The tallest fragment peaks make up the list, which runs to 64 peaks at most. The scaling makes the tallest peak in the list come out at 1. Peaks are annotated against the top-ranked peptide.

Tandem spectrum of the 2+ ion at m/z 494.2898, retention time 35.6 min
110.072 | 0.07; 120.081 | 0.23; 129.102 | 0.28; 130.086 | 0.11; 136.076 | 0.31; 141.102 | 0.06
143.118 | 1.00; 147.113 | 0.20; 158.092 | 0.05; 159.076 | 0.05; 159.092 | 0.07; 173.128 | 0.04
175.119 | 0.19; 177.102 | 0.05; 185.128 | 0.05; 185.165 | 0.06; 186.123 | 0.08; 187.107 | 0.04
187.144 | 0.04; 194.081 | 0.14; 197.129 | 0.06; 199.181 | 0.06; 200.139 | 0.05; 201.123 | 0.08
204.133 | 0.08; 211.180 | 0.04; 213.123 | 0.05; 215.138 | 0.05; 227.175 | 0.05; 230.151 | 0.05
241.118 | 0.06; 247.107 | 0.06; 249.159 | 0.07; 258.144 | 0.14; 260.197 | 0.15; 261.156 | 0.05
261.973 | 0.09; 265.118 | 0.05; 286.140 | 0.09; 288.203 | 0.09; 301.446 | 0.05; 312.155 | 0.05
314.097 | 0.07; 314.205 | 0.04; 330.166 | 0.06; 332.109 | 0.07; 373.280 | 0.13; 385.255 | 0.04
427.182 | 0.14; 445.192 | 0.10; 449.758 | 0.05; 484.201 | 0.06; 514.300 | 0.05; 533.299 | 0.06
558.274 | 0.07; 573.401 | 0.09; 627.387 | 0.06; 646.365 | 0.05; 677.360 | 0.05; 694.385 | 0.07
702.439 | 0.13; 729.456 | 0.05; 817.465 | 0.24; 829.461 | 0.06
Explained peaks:
  129.102 y1-H2O
  130.086 y1-NH3
  143.118 a1
  147.113 y1
  258.144 a2
  260.197 y2
  286.140 b2
  312.155 ESI-H2O internal
  314.097 DES-H2O internal
  314.205 SIL internal
  330.166 ESI internal
  332.109 DES internal
  373.280 y3
  445.192 DESI internal
  484.201 b4-H2O
  573.401 y5
  702.439 y6
  817.465 y7
Shortlist:
  (+57.02)-LDESILLK [probable, 85%]
Modifications: carbamidomethylation on the N-terminus
Calculated mass: 986.5648 Da
Explained intensity: 47%
Cleavages seen: 6 of 7
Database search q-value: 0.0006
Source protein: Hexokinase-2 (HK2, A2PYL6)
Position in protein: 611-618
Observed mass: 986.565 Da
Order not shown by the fragments: S4-I5

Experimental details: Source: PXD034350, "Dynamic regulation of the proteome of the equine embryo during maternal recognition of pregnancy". The sample material stems from Equus caballus. Experimental condition: material: embryo (conceptus). The proteins had been digested by trypsin. Which instrument and fragmentation? Q Exactive HF and HCD.